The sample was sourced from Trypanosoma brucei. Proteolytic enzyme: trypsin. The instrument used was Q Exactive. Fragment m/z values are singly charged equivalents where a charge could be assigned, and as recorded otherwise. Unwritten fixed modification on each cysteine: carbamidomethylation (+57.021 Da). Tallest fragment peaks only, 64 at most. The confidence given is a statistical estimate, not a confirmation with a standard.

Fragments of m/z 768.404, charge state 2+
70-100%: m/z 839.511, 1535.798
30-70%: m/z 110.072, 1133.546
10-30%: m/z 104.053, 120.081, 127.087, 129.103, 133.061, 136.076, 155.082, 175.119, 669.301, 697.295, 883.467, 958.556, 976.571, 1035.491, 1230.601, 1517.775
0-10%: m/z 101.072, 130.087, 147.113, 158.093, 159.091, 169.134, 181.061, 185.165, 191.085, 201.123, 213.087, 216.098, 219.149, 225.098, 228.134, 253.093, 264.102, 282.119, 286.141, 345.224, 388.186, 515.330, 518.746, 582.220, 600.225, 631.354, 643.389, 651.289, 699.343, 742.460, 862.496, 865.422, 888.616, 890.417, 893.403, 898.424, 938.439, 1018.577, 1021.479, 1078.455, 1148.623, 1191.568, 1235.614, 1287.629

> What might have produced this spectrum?
[-17.0265]-QYIGDHPVQGLAVR (0.99)

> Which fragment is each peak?
1535.798 -> prec; 839.511 -> y8; 110.072 -> imm(H); 976.571 -> y9; 697.295 -> b6; 669.301 -> a6; 136.076 -> imm(Y); 175.119 -> y1; 643.389 -> y6; 515.330 -> y5; 1148.623 -> y11; 345.224 -> y3; 388.186 -> b3; 742.460 -> y7; 101.072 -> imm(Q); 1021.479 -> b9; 1191.568 -> b11; 286.141 -> internal-IGD; 631.354 -> y12 2+; 158.093 -> y1-NH3

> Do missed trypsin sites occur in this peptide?
Zero missed sites.

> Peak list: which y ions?
y1, y3, y5, y6, y7, y8, y9, y11 and y12.

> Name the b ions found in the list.
b3, b6, b9 and b11.